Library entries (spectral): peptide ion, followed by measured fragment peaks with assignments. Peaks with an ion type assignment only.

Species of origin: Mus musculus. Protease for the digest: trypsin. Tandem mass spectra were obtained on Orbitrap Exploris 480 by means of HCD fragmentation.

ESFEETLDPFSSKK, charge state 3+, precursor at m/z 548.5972
{187.145, 13} "TL-CO internal"
{189.088, 7} "a2"
{199.071, 5} "b2-H2O"
{213.087, 6} "DP internal"
{215.138, 7} "TL internal"
{217.081, 6} "b2"
{249.124, 10} "FE-CO internal"
{259.093, 10} "EE internal"
{277.118, 16} "FE internal"
{330.168, 7} "TLD internal"
{342.129, 10} "EET-H2O internal"
{346.138, 10} "b3-H2O"
{347.200, 31} "y6++"
{360.140, 9} "EET internal"
{362.240, 6} "y3"
{419.195, 6} "PFSS internal"
{449.272, 20} "y4"
{567.299, 8} "y10-H2O++"
{596.341, 15} "y5"
{631.819, 13} "y11-H2O++"
{640.814, 5} "y11++"
{675.385, 7} "y6-H2O"
{693.394, 100} "y6"
{705.266, 5} "b6-H2O"
{808.422, 32} "y7"
{921.503, 11} "y8"
{1022.559, 10} "y9"
Match probability: 99%

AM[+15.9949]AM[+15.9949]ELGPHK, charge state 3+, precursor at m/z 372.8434
{129.102, 36} "y1-H2O"
{130.086, 24} "y1-NH3"
{147.113, 35} "y1"
{155.081, 38} "b2-CH4SO"
{191.084, 9} "a2"
{191.116, 8} "y3++"
{219.079, 45} "b2"
{219.627, 10} "y4++"
{266.161, 22} "y2-H2O"
{276.168, 15} "y5++"
{284.171, 34} "y2"
{290.117, 18} "b3"
{292.140, 16} "GPH internal"
{348.122, 31} "AM[+15.9949]E internal"
{351.513, 12} "prec-CH4SO+++"
{363.215, 6} "y3-H2O"
{381.224, 37} "y3"
{390.171, 6} "M[+15.9949]EL internal"
{414.210, 14} "y7++"
{417.727, 11} "y8-CH4SO++"
{420.236, 11} "y4-H2O"
{437.149, 22} "b4"
{438.249, 100} "y4"
{449.725, 21} "y8++"
{491.243, 14} "y9-CH4SO++"
{502.196, 32} "b5-CH4SO"
{523.244, 6} "y9++"
{551.332, 33} "y5"
{566.193, 20} "b5"
{662.361, 17} "y6-H2O"
{680.373, 41} "y6"
{763.412, 12} "y7-CH4SO"
{827.407, 13} "y7"
Match probability: 99%